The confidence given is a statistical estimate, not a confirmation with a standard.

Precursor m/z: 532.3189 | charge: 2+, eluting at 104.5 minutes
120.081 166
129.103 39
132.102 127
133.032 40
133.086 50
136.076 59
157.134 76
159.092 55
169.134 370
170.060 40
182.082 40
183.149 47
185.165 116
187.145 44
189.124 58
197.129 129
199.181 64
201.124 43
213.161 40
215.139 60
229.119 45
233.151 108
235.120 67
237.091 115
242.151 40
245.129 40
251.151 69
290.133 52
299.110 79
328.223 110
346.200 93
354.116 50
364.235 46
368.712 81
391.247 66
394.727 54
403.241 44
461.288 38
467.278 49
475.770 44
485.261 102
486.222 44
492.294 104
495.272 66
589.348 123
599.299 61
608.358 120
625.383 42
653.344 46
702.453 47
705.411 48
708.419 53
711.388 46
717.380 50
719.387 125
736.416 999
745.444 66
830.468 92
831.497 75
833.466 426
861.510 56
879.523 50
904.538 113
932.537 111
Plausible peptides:
1. FPHLLQPVL [confident]
Modified residues: none; Molecular formula: C53H82N12O11; Theoretical neutral mass: 1062.6226 Da; Precursor error: +0.6 ppm; Cleavages seen: 6 of 8; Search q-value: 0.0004; Protein: Exportin-2 (CSE1L, P55060); Protein positions: 686-694; Protein's organism: Homo sapiens; Order taken from the database: F1-P2, H3-L4
Assigned peaks: 132.10 y1 | 328.22 y3 | 245.13 b2 | 495.27 b4 | 608.36 b5 | 736.42 b6 | 368.71 b6(2+) | 833.47 b7 | 932.54 b8 | 213.16 y2-H2O | 719.39 b6-NH3 | 467.28 a4 | 708.42 a6 | 904.54 a8 | 364.24 int. HLL | 461.29 int. PHLL | 492.29 int. HLLQ | 589.35 int. PHLLQ | 120.08 imm(F)

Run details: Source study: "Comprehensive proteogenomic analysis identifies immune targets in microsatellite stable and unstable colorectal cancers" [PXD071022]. Taxon: Homo sapiens. Recorded for this sample: material: primary tumor tissue (rectum); clinical group: rectum adenocarcinoma; extract: HLA class I peptides (W6/32 immunoprecipitation). The peptides were measured without protease digestion. Measured on Orbitrap Ascend.